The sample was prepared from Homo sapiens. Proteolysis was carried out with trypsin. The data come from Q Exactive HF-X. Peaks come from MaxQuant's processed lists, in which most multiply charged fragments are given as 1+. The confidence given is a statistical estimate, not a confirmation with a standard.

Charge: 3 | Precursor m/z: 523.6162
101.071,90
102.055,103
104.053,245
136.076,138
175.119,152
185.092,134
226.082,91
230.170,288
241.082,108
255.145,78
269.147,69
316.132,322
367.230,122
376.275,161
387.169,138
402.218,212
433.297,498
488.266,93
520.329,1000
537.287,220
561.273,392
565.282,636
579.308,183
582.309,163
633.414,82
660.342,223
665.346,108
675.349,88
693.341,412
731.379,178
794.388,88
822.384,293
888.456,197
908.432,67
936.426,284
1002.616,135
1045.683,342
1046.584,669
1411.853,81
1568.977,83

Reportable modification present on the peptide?
Yes. Reportable: a TMT 6/10/11-plex tag on the N-terminus and a TMT 6/10/11-plex tag on K10.

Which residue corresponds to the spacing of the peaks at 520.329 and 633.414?
Gap: 113.085 | Match: leucine or isoleucine (L/I) | Residue mass: 113.084

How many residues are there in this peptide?
10 amino acid residues.

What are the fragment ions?
imm Q = 101.07, imm E = 102.06, imm Y = 136.08, intact tag = 230.17, y(1) = 376.28, b(2) = 402.22, y(2) = 433.30, y(3) = 520.33, a(3) = 537.29, b(3) = 565.28, y(4) = 633.41, a(4) = 665.35, b(4) = 693.34, a(5) = 794.39, b(5) = 822.38, a(6) = 908.43, b(6) = 936.43

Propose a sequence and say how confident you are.
#1 (tmt)-DGYQENISGK(tmt) (0.99)